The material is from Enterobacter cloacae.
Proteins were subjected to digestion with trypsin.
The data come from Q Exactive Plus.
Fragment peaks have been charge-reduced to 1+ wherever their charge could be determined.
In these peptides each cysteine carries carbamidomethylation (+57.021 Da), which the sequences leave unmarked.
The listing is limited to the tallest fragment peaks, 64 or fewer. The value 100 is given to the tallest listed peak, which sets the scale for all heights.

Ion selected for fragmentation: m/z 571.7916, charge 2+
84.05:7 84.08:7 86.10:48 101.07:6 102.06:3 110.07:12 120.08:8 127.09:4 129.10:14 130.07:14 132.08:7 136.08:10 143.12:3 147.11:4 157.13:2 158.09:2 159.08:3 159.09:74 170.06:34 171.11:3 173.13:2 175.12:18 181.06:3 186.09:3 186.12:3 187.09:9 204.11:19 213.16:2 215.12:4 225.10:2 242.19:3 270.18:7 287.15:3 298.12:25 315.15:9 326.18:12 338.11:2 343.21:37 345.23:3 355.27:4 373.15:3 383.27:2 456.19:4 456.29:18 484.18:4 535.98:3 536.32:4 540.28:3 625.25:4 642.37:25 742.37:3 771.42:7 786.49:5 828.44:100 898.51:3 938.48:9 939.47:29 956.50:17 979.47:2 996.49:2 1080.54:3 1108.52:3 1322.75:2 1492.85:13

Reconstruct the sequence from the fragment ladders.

The uncharged mass of the precursor at m/z 571.7916 (2+) is 1141.569 Da.

In the y series, reading runs from the C-terminus and begins at water plus a proton (19.018):
y1 175.12: +156.10 = R
y3 343.21: +168.09 = possibly A + P
y4 456.29: +113.08 = L/I
y5 642.37: +186.08 = W
y6 771.42: +129.05 = E
y7 828.44: +57.02 = G
y8 956.50: +128.06 = Q
Difference between MH+ and the last y ion: 186.08 = W

Combined: WQGEWL[168.09]R. These steps give only the mass of each gap. L is written for L/I.

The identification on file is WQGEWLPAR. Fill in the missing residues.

- PA: calculated 168.090, observed 168.09
The whole peptide comes to 1141.567 Da, against 1141.569 measured.

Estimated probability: 99%
Fragment ions: 828.44 = y7, 159.09 = Imm-W, 86.10 = Imm-L/I, 343.21 = y3, 939.47 = y8-NH3, 642.37 = y5, 298.12 = b2-NH3, 456.29 = y4, 175.12 = y1, 956.50 = y8, 326.18 = y3-NH3, 315.15 = b2, 938.48 = y8-H2O, 771.42 = y6, 84.05 = Imm-E-H2O, 101.07 = Imm-Q, 484.18 = b4-NH3, 373.15 = GEW internal, 102.06 = Imm-E, 186.09 = QG internal, 287.15 = a2, 158.09 = y1-NH3